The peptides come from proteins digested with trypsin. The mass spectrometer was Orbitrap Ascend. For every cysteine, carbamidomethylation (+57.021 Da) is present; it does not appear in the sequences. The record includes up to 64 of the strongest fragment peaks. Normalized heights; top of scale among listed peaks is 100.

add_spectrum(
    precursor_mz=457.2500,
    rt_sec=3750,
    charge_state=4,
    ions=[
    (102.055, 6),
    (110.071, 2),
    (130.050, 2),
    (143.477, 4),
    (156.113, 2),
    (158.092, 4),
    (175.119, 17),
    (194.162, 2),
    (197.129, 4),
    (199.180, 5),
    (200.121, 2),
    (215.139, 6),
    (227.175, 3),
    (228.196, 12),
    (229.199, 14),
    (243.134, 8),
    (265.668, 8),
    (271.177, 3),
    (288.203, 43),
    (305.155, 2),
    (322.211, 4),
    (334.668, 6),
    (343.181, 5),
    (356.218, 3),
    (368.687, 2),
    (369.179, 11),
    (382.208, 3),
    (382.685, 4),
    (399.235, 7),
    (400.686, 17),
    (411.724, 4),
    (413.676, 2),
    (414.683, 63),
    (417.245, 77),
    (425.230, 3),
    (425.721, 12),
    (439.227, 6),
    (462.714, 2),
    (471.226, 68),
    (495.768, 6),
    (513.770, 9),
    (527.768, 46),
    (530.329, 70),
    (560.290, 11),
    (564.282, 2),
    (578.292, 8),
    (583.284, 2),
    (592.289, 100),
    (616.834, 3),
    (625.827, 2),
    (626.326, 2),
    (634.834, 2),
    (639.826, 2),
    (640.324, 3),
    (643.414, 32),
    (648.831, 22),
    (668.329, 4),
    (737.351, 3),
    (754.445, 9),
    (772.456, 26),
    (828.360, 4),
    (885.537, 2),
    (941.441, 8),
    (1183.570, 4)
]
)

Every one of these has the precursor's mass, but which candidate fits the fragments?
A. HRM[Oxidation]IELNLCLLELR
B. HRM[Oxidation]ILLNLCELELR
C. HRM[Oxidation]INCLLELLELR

The peptide is HRM[Oxidation]INCLLELLELR (C). b and y ion matches: 10 for A, 6 for B and 19 for C.

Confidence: very high, 99%
Labelled peaks: 592.289 [b9++], 417.245 [y3+], 530.329 [y4+], 471.226 [b7++], 414.683 [b6++], 527.768 [b8++], 288.203 [y2+], 643.414 [y5+], 772.456 [y6+], 648.831 [b10++], 175.119 [y1+], 754.445 [y6-H2O+], 941.441 [b7+], 243.134 [internal LE], 265.668 [y4++], 399.235 [y3-H2O+], 102.055 [imm E], 215.139 [internal LE-CO], 334.668 [b5++], 199.180 [internal LL-CO], 158.092 [y1-NH3+], 1183.570 [b9+], 668.329 [b5+], 322.211 [y5++], 828.360 [b6+], 271.177 [y2-NH3+], 640.324 [b10-H2O++ isotope], 227.175 [internal LL], 356.218 [internal LLE], 583.284 [b9-H2O++], 110.071 [imm H], 885.537 [y7+], 200.121 [y3-H2O++], 462.714 [b7-NH3++], 639.826 [b10-H2O++]